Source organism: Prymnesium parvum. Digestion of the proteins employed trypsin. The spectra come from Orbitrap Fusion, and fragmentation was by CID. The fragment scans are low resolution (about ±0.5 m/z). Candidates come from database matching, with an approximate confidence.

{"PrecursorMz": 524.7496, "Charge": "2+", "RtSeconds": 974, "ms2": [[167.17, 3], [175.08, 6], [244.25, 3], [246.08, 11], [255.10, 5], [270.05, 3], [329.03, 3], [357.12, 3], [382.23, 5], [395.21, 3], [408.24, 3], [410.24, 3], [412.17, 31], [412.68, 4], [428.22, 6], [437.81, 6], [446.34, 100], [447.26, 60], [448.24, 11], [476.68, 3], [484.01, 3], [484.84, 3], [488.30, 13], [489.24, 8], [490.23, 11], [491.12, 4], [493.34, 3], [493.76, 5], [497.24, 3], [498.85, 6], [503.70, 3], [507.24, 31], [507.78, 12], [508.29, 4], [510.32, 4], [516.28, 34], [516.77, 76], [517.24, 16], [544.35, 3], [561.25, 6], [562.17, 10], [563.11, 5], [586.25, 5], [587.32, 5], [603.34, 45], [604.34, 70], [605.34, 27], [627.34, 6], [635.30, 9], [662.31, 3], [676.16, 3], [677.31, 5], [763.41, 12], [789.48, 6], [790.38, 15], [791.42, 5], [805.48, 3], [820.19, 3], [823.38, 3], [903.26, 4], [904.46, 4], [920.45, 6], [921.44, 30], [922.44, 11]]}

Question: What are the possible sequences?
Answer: KMIDDPSDK [99%]

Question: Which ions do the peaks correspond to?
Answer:
- 244.25: y2-H2O+
- 428.22: y4-H2O+
- 446.34: y4+
- 488.30: b4+
- 544.35: y5-NH3+
- 561.25: y5+
- 586.25: b5-NH3+
- 603.34: b5+
- 789.48: y7+
- 920.45: y8+